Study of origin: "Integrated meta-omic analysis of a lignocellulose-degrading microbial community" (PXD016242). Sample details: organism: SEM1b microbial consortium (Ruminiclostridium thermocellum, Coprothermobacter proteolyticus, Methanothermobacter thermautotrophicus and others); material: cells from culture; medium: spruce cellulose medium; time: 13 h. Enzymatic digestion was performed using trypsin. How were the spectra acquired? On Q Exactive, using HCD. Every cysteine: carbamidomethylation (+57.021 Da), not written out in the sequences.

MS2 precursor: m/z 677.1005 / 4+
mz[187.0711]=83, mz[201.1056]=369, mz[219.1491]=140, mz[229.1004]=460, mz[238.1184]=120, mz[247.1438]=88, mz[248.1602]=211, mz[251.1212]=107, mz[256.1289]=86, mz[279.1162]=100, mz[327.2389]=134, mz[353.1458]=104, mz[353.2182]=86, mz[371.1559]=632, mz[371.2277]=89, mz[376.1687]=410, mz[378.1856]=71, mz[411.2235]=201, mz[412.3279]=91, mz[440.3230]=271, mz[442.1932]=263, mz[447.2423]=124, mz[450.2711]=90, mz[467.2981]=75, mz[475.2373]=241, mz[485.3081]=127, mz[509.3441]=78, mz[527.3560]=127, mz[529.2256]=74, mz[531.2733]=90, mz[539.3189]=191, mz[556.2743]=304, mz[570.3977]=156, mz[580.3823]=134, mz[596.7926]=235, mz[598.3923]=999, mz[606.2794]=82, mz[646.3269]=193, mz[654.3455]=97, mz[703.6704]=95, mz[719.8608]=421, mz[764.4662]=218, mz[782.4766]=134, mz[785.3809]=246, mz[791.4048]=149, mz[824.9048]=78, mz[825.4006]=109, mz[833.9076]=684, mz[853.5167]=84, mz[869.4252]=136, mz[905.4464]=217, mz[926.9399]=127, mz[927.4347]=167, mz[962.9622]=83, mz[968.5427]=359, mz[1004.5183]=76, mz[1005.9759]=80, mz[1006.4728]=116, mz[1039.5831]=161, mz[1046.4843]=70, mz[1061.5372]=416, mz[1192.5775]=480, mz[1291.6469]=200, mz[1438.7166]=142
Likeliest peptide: KVVISAPSADAPMFVMGVNHDKYTK
Confidence in the match: high
Mods: none | Chemical formula: C121H193N31O35S2 | Theoretical neutral mass: 2704.3717 Da | Mass error: +0.4 ppm | Share of listed intensity explained: 93% | Backbone bonds with an ion: 21 of 24 | Protein: Glyceraldehyde-3-phosphate dehydrogenase (Cthe_0137, A3DBP9) | Protein positions: 117-141
Ions assigned: y2 at 248.1602, y3 at 411.2235, y4 at 539.3189, y5 at 654.3455, y6 at 791.4048, y7 at 905.4464, y8 at 1004.5183, y9 at 1061.5372, y9^2+ at 531.2733, y10 at 1192.5775, y10^2+ at 596.7926, y11 at 1291.6469, y11^2+ at 646.3269, y12 at 1438.7166, y12^2+ at 719.8608, y13^2+ at 785.3809, y14^2+ at 833.9076, y14^3+ at 556.2743, y15^2+ at 869.4252, y16^2+ at 926.9399, y18^2+ at 1005.9759, b3 at 327.2389, b4 at 440.3230, b5 at 527.3560, b6 at 598.3923, b8 at 782.4766, b9 at 853.5167, b10 at 968.5427, b11 at 1039.5831, y14-H2O^2+ at 824.9048, y14-NH3^2+ at 825.4006, b5-H2O at 509.3441, b6-H2O at 580.3823, b8-H2O at 764.4662, a4 at 412.3279, a6 at 570.3977, internal AD at 187.0711, internal PM-CO at 201.1056, internal FV-CO at 219.1491, internal PM at 229.1004, internal SAP-H2O at 238.1184, internal FV at 247.1438, internal MF-CO at 251.1212, internal SAP at 256.1289, internal MF at 279.1162, internal PSAD at 371.1559, internal VISA at 371.2277, internal PMF at 376.1687, internal MFV at 378.1856, internal PSADA at 442.1932, internal PMFV at 475.2373, internal PMFVM at 606.2794, y16^2+ 13C at 927.4347, y18^2+ 13C at 1006.4728